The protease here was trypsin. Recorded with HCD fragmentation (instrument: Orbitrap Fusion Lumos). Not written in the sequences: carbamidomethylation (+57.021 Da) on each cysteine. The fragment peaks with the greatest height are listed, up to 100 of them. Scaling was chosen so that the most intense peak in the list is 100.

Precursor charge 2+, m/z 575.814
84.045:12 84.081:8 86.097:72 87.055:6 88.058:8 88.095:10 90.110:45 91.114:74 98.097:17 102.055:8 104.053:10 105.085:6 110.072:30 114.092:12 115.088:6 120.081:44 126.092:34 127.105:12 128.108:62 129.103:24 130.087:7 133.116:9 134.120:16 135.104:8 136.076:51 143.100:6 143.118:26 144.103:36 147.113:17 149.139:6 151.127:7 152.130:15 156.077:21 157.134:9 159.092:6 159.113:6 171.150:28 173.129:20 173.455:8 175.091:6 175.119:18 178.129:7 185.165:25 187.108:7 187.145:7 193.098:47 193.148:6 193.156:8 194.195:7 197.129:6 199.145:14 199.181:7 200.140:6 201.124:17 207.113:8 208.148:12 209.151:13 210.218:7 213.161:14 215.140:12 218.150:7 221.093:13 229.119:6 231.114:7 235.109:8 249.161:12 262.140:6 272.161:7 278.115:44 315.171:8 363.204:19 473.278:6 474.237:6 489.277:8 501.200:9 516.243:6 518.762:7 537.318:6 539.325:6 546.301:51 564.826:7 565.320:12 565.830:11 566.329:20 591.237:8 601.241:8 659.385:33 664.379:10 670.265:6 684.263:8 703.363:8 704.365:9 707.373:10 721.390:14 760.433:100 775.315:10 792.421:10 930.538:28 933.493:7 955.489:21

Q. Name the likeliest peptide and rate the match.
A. GYGLTLGNSLR, 99%

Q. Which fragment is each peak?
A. 86.097 imm(L/I); 87.055 imm(N); 136.076 imm(Y); 175.119 y1; 193.098 a2; 221.093 b2; 272.161 internal-GLT; 278.115 b3; 474.237 b5-H2O; 489.277 y4; 546.301 y5; 659.385 y6; 760.433 y7; 930.538 y9

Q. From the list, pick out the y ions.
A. y1, y4, y5, y6, y7 and y9.

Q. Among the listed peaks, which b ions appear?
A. b2 and b3.